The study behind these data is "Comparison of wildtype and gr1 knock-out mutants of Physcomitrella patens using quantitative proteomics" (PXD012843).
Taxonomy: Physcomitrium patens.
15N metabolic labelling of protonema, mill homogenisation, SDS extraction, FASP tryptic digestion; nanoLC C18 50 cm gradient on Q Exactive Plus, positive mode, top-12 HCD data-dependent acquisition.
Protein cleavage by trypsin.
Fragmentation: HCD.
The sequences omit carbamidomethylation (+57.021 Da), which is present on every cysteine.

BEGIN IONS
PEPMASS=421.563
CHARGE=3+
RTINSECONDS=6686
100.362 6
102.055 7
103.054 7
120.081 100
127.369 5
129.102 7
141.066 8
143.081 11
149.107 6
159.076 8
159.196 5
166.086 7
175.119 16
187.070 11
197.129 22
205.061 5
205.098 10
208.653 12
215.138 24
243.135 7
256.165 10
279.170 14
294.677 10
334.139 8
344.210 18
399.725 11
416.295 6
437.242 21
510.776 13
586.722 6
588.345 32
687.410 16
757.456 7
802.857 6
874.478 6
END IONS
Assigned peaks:
102.055,a1
120.081,F immonium
159.076,int GE-CO
175.119,y1
187.070,int GE
205.098,int FG
208.653,y3 2+
215.138,a2
243.135,b2
294.677,y5 2+
334.139,int FGE
344.210,y6 2+
399.725,y7-H2O 2+
416.295,y3
437.242,y8 2+
510.776,y9 2+
588.345,y5
687.410,y6
Sequence: ELFGEVGDLKR
Chance of being right: 0.99
Not ruled out: none in contention
Formula: C56H91N15O18; Monoisotopic mass: 1261.6667 Da; Share of listed intensity explained: 71%; Cleavages seen: 6 of 10; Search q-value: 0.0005; Observed mass: 1261.667 Da; Order not shown by the fragments: E1-L2, G4-E5, G7-D8, L9-K10